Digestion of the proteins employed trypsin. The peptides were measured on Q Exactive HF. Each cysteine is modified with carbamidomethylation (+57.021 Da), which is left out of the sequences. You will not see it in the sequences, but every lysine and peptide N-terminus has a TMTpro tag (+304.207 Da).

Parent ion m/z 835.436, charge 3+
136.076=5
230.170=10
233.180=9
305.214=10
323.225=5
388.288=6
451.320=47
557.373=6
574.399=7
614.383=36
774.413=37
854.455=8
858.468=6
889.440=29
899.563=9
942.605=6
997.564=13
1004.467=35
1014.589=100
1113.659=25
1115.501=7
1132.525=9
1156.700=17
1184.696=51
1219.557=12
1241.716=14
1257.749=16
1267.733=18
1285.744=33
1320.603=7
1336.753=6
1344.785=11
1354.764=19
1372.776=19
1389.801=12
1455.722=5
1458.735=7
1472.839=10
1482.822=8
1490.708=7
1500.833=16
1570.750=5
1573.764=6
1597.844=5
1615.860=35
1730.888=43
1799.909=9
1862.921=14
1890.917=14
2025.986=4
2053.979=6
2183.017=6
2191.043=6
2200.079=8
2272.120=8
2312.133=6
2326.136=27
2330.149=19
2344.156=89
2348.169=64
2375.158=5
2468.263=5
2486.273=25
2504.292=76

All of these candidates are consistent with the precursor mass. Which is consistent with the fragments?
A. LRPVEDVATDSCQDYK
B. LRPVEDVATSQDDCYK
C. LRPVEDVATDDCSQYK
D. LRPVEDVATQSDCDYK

Choose B, LRPVEDVATSQDDCYK. For the b and y ions, the match counts are 13 for A, 21 for B, 13 for C and 17 for D.

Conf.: almost certain, 99%
Explained peaks:
| m/z | ion |
|---|---|
| 136.076 | Imm-Y |
| 305.214 | tag ion |
| 451.320 | y1 |
| 557.373 | b2-NH3 |
| 574.399 | b2 |
| 614.383 | y2 |
| 774.413 | y3 |
| 889.440 | y4 |
| 899.563 | b5 |
| 997.564 | b6-NH3 |
| 1004.467 | y5 |
| 1014.589 | b6 |
| 1113.659 | b7 |
| 1115.501 | y6-NH3 |
| 1132.525 | y6 |
| 1156.700 | a8 |
| 1184.696 | b8 |
| 1219.557 | y7 |
| 1257.749 | a9 |
| 1267.733 | b9-H2O |
| 1285.744 | b9 |
| 1320.603 | y8 |
| 1344.785 | a10 |
| 1354.764 | b10-H2O |
| 1372.776 | b10 |
| 1472.839 | a11 |
| 1482.822 | b11-H2O |
| 1490.708 | y10 |
| 1500.833 | b11 |
| 1597.844 | b12-H2O |
| 1615.860 | b12 |
| 1730.888 | b13 |
| 1862.921 | a14 |
| 1890.917 | b14 |
| 2025.986 | a15 |
| 2053.979 | b15 |
| 2504.292 | p |